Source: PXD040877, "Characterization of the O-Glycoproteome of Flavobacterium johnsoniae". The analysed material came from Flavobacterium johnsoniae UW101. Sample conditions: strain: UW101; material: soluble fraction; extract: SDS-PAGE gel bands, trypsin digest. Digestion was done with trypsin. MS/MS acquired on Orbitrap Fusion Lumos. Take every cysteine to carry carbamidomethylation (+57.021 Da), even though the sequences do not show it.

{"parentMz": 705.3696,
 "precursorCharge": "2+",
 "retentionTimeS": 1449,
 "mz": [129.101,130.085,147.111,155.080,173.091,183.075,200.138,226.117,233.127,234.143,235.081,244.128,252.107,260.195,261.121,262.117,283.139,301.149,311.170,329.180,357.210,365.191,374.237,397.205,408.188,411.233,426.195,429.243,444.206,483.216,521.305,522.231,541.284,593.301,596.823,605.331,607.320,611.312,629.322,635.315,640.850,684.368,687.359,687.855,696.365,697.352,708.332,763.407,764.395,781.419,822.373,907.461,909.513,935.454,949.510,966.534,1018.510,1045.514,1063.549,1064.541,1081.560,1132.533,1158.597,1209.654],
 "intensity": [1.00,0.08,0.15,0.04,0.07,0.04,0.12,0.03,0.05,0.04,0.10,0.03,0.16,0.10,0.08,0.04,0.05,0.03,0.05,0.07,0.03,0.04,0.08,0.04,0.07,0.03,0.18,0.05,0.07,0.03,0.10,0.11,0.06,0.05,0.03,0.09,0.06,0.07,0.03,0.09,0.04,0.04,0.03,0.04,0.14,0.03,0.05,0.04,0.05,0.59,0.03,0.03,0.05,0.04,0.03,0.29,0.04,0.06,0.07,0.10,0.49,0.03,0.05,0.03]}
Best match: EAKN[Deamidated]GKPYFNLK - 99%
Mods: deamidation on N4
Formula: C65H100N16O19
Monoisotopic mass: 1408.7351 Da
Precursor mass error: -7.4 ppm
Explained intensity: 81%
Cleavages seen: 11 of 11
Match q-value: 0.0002
From protein: DUF1508 domain-containing protein (Fjoh_4207, A5FC54)
Protein positions: 59-70
Organism: Flavobacterium johnsoniae
Measured neutral mass: 1408.725 Da
Residues the ladder does not order: none
Assigned peaks:
m/z 129.101: y1-H2O
m/z 130.085: y1-NH3
m/z 147.111: y1
m/z 173.091: a2
m/z 183.075: b2-H2O
m/z 200.138: internal-AK
m/z 233.127: internal-PY-CO
m/z 244.128: internal-KN[Deamidated]
m/z 260.195: y2
m/z 261.121: internal-PY
m/z 262.117: internal-FN
m/z 301.149: internal-KN[Deamidated]G
m/z 311.170: b3-H2O
m/z 329.180: b3
m/z 357.210: y3-NH3
m/z 374.237: y3
m/z 408.188: internal-PYF
m/z 426.195: b4-H2O
m/z 429.243: internal-KN[Deamidated]GK
m/z 444.206: b4
m/z 483.216: b5-H2O
m/z 521.305: y4
m/z 522.231: internal-PYFN
m/z 541.284: y9 2+
m/z 596.823: y10-NH3 2+
m/z 605.331: y10 2+
m/z 611.312: b6-H2O
m/z 629.322: b6
m/z 635.315: internal-PYFNL
m/z 640.850: y11 2+
m/z 684.368: y5
m/z 696.365: precursor-H2O 2+
m/z 764.395: y6-NH3
m/z 781.419: y6
m/z 909.513: y7
m/z 949.510: y8-NH3
m/z 966.534: y8
m/z 1064.541: y9-NH3
m/z 1081.560: y9
m/z 1132.533: b10-H2O
m/z 1209.654: y10